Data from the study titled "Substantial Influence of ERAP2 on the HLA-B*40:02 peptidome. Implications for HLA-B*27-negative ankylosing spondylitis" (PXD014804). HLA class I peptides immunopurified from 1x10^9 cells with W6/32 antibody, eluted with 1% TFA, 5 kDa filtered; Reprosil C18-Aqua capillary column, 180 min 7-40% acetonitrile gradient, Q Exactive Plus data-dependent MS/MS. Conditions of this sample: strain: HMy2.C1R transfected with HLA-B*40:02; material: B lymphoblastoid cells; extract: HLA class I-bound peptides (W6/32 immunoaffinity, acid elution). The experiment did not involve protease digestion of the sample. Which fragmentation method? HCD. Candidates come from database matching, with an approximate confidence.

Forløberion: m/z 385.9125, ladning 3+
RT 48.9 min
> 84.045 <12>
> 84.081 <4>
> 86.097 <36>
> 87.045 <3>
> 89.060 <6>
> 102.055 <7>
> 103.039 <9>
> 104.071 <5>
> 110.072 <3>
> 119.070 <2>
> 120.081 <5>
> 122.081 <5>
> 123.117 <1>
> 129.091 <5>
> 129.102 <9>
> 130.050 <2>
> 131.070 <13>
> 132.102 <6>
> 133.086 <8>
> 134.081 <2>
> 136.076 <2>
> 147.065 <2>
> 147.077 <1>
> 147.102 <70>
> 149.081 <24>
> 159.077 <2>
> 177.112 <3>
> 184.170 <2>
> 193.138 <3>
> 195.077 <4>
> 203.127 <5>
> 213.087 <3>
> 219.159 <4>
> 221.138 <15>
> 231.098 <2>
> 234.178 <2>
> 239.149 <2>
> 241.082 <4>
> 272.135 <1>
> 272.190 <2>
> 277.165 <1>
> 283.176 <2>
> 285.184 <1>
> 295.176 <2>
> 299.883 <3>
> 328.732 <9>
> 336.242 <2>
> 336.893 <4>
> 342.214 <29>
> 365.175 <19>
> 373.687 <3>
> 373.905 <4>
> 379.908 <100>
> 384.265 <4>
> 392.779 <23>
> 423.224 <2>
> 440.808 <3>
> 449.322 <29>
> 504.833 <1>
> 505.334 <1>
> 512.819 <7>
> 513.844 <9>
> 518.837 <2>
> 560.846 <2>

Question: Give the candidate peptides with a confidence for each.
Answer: EELKIRRVL
Est. probability: 99%
Alternatives: none close

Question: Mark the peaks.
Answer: 132.10 (y1), 272.19 (y4²⁺), 328.73 (y5²⁺), 392.78 (y6²⁺), 449.32 (y7²⁺), 299.88 (y7³⁺), 513.84 (y8²⁺), 512.82 (b8²⁺), 384.27 (y6-NH3²⁺), 440.81 (y7-NH3²⁺), 504.83 (y8-H2O²⁺), 505.33 (y8-NH3²⁺), 241.08 (b2-H2O), 102.06 (a1), 231.10 (a2), 379.91 (prec-H2O³⁺), 84.05 (immonium E-H2O), 84.08 (immonium K-NH3), 86.10 (immonium L/I)